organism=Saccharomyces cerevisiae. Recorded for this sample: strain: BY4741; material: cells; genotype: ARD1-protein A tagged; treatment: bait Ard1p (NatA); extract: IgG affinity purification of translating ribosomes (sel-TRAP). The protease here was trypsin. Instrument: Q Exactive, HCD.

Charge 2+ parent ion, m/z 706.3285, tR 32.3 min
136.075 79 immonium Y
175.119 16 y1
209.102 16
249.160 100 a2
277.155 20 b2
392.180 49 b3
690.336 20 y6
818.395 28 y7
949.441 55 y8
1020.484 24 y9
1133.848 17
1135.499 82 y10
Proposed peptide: LYDAMQTDEVAR
Confidence: 99%
Next best: nothing close
Mods: none | Elemental formula: C59H94N16O22S | Error: -1.8 ppm | Share of listed intensity explained: 93% | Backbone bonds with an ion: 6 of 11 | Observed mass: 1410.642 Da | Residues the ladder does not order: L1-Y2, T7-A11